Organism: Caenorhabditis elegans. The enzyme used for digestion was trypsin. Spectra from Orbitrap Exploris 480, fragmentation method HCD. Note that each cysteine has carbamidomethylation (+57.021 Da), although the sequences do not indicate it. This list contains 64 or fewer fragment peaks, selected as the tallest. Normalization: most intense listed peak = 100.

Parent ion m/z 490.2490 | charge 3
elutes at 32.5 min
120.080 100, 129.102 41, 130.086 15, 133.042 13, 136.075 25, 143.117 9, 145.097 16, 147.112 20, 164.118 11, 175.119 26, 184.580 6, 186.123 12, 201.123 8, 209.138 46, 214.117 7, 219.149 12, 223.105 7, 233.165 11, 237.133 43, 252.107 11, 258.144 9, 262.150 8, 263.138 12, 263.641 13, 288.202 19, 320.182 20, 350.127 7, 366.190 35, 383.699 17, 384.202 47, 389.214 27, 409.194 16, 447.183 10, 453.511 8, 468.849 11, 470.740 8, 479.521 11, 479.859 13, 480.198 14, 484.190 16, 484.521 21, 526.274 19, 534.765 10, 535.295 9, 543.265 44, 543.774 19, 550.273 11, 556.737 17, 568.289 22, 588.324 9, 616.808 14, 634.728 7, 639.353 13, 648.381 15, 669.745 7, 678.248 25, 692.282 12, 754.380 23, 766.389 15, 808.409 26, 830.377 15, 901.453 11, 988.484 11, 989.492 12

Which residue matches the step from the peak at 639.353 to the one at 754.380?
The gap equals 115.027 and corresponds to aspartate (D), which has a residue mass of 115.027.

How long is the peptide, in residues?
12 amino acid residues.

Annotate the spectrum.
immonium F at 120.08, y1-H2O at 129.10, y1-NH3 at 130.09, y1 at 147.11, a2 at 209.14, b2 at 237.13, HN internal at 252.11, y2-NH3 at 258.14, y4^2 at 263.64, y5^2 at 320.18, b3-H2O at 366.19, b3 at 384.20, y3 at 389.21, PSFD internal at 447.18, y4 at 526.27, y9-NH3^2 at 534.77, y9^2 at 543.27, b5-H2O at 550.27, b5 at 568.29, y10^2 at 616.81, y5 at 639.35, y6 at 754.38, b7 at 830.38, y7 at 901.45, y8 at 988.48, y8+i at 989.49

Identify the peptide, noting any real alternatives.
HVFPSFDLHNQK (very strong)